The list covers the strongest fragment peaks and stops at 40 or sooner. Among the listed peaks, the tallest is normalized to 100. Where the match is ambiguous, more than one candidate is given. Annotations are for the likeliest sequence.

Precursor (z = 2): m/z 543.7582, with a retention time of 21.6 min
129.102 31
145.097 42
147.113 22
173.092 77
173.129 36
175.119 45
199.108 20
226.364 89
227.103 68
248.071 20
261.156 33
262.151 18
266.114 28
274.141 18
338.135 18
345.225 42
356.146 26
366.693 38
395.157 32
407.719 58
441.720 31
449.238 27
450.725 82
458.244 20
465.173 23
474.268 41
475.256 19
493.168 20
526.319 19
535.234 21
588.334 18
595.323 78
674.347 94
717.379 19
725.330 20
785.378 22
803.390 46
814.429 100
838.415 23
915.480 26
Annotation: 175.119 is y1 +R, 345.225 is y3 +GL, 474.268 is y4 +E, 674.347 is y6 +EA, 803.390 is y7 +E, 450.725 is y8 2+ +P, 785.378 is y7-H2O, 441.720 is y8-H2O 2+, 266.114 is b3-H2O, 395.157 is b4-H2O, 338.135 is int. PEE-H2O, 356.146 is int. PEE
Sequence: EGPEEAEGLR, almost certain, 99%
Mods: none | Elemental formula: C44H71N13O19 | Calculated monoisotopic mass: 1085.4989 Da | Bond coverage: 6 of 9 | Residues whose order the peaks leave open: E1-G2, E5-A6, G8-L9
Likely also present: TATPEIVDNK, charge 2, m/z 544.29; its peaks: 147.113 is y1, 173.092 is b2, 261.156 is y2, 274.141 is b3, 588.334 is y5, 717.379 is y6, 814.429 is y7, 915.480 is y8

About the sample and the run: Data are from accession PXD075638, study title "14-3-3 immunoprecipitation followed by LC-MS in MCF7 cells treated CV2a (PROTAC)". Organism: Homo sapiens. The sample: strain: MCF7; material: cells; extract: pan-14-3-3 immunoprecipitation. Proteins were subjected to digestion with trypsin. MS2 spectra: HCD, acquired on Orbitrap Exploris 480.